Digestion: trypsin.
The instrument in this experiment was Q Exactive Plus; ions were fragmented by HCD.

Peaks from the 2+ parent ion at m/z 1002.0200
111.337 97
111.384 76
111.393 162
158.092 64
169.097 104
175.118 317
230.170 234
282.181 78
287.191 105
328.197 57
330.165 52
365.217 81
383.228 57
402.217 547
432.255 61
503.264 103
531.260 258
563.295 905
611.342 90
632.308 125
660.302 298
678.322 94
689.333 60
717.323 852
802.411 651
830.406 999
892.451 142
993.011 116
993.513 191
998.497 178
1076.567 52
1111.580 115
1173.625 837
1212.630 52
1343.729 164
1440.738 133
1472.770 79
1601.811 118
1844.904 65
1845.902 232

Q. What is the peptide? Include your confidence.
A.
1. (tmt)-GDEEGIPAITIDMSGLR: 99%

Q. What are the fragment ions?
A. 175.118 = y(1); 432.255 = y(4); 563.295 = y(5); 678.322 = y(6); 892.451 = y(8); 1076.567 = y(10); 1173.625 = y(11); 1343.729 = y(13); 1472.770 = y(14); 1601.811 = y(15); 287.191 = b(1); 402.217 = b(2); 531.260 = b(3); 660.302 = b(4); 717.323 = b(5); 830.406 = b(6); 998.497 = b(8); 1111.580 = b(9); 1212.630 = b(10); 1440.738 = b(12); 158.092 = y(1)-NH3; 328.197 = y(3)-NH3; 632.308 = a(4); 689.333 = a(5); 802.411 = a(6); 993.011 = parent-H2O²⁺; 169.097 = internal-PA; 282.181 = internal-IPA; 330.165 = internal-TID; 383.228 = internal-PAIT; 611.342 = internal-PAITID; 230.170 = whole tag; 993.513 = parent-H2O²⁺ M+1

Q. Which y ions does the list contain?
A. y1, y4, y5, y6, y8, y10, y11, y13, y14 and y15.

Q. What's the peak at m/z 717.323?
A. The signal at m/z 717.323 is annotated b(5): the first 5 residues (GDEEG), charge 1+.